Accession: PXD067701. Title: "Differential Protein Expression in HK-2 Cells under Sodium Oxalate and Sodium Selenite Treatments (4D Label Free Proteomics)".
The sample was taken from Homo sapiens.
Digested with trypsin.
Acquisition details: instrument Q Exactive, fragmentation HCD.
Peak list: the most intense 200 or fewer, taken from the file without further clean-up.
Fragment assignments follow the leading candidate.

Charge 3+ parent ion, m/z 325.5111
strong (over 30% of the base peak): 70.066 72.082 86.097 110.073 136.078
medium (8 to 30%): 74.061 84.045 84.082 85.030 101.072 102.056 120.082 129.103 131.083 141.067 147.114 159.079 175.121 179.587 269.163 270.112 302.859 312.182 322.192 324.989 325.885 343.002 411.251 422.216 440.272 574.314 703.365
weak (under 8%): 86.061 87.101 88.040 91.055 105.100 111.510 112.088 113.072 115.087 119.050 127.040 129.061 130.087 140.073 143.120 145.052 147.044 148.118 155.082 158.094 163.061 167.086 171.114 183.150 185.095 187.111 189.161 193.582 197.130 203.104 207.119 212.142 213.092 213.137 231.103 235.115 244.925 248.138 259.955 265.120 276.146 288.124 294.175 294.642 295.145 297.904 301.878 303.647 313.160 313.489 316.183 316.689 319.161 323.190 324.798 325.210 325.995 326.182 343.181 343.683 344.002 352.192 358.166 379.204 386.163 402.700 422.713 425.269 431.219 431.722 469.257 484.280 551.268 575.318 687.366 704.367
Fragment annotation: y1 at 175.121; y2 at 312.182; y3 at 411.251; y4 at 574.314; y5 at 703.365; y7(2+) at 431.219; b2 at 171.114; y1-17 at 158.094; y5-18(2+) at 343.181; y7-18(2+) at 422.216; a2 at 143.120; int. GTE-18 at 270.112; int. GTE at 288.124; imm(V) at 72.082; imm(T) at 74.061; imm(E-18) at 84.045; imm(L/I) at 86.097; imm(E) at 102.056; imm(H) at 110.073; imm(R-17) at 112.088; imm(Y) at 136.078; imm(L/I) M+1 at 87.101; y5-18(2+) M+1 at 343.683; y7(2+) M+1 at 431.722; y4 M+1 at 575.318; y5 M+1 at 704.367
Likeliest peptide: LGTEYVHR
How sure: 99%
Other possibilities: none in contention
Formula: C43H67N13O13
Theoretical neutral mass: 973.4981 Da
Share of listed intensity explained: 45%
Bonds covered: 7 of 7
From protein: Glutaminase kidney isoform, mitochondrial (GLS, O94925)
Position in protein: 300-307
Precursor neutral mass: 973.511 Da